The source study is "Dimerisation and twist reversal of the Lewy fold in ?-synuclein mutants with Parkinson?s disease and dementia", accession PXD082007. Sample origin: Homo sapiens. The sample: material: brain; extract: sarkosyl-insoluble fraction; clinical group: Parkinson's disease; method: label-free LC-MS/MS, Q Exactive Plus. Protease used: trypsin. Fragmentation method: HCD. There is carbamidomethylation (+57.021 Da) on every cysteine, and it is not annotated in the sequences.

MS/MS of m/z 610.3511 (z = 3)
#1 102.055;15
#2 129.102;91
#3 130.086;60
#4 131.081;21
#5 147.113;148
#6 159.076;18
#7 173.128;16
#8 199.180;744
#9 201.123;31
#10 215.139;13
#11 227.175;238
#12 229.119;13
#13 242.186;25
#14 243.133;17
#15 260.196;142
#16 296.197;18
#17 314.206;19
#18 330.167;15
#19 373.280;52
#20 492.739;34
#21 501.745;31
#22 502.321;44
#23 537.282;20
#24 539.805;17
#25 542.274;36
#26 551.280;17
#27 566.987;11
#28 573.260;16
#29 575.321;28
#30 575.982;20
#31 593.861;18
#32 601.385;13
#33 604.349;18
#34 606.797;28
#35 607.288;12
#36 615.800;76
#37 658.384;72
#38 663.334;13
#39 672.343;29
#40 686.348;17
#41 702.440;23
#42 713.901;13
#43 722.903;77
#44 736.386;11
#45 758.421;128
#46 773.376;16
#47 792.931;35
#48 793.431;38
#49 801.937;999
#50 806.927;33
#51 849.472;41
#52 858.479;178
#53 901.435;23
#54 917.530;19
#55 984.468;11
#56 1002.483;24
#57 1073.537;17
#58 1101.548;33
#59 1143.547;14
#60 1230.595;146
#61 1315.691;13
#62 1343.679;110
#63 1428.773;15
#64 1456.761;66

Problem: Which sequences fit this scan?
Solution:
1. LLSAEERISQTVEILK (prob. 99%)

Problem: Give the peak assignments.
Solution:
147.11	y1
260.20	y2
373.28	y3
502.32	y4
601.39	y5
702.44	y6
917.53	y8
593.86	y10++
658.38	y11++
722.90	y12++
758.42	y13++
801.94	y14++
858.48	y15++
227.18	b2
314.21	b3
1456.76	b13
129.10	y1-H2O
130.09	y1-NH3
242.19	y2-H2O
713.90	y12-H2O++
792.93	y14-H2O++
793.43	y14-NH3++
849.47	y15-H2O++
296.20	b3-H2O
199.18	a2
1428.77	a13
604.35	p-H2O+++
131.08	int. SA-CO
159.08	int. SA
173.13	int. LS-CO
201.12	int. LS
215.14	int. EI-CO
229.12	int. VE
243.13	int. EI
330.17	int. TVE
102.06	immonium E